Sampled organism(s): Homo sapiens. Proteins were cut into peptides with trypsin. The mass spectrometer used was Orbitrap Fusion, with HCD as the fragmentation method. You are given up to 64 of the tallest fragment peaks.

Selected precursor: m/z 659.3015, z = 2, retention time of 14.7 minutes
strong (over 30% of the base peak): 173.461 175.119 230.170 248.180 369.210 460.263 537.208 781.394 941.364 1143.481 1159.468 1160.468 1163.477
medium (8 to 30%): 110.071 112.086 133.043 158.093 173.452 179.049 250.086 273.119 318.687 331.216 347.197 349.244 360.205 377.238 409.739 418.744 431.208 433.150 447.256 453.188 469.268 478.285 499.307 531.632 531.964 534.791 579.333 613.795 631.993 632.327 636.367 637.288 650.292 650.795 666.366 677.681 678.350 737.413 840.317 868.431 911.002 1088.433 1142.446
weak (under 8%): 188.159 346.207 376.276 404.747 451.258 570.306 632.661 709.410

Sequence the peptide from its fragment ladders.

Taking the precursor at m/z 659.3015 with its charge of 2+, we get a neutral mass of 1316.588 Da.

Stepping through the y ions from the C-terminus, beginning from water plus a proton (19.018):
y1 175.119: +156.101 = R
y(n) 537.208: +362.089 = a gap of unknown composition
y(n) 840.317: +303.109 = a gap of unknown composition
y(n) 941.364: +101.047 = T
From the end of the y ladder to the whole peptide (MH+): 376.23 = F with the terminal +229.16

The b ions, taken from the N-terminus, build up from a proton (1.007):
b1 377.238: +376.231 = F with the terminal +229.16
b2 478.285: +101.047 = T
b3 579.333: +101.048 = T
b4 666.366: +87.033 = S
b5 781.394: +115.028 = D
b6 868.431: +87.037 = S
b8 1143.481: +275.050 = a gap consistent with C(+57.02) + D
Delta mass, final b ion to full peptide (MH+ minus water): 156.10 = R

What the steps support is [+229.1629]-FTTSDS<275.050>R; they leave the rest open.

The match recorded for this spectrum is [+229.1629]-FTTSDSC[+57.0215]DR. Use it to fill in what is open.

275.050: C[+57.0215]D, 275.058 by calculation
Its calculated mass is 1316.587 Da, and the precursor gives 1316.588.

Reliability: very strong, 99%
Annotation: imm. R-NH3 at 112.09 | imm. C(cam) at 133.04 | y1-NH3 at 158.09 | y1 at 175.12 | cleaved tag at 230.17 | y2-NH3 at 273.12 | a1 at 349.24 | b1 at 377.24 | y3-NH3 at 433.15 | b2 at 478.29 | y4 at 537.21 | b3 at 579.33 | precursor-H2O++ at 650.29 | b4 at 666.37 | b5 at 781.39 | y7 at 840.32 | b6 at 868.43 | y8 at 941.36 | b8 at 1143.48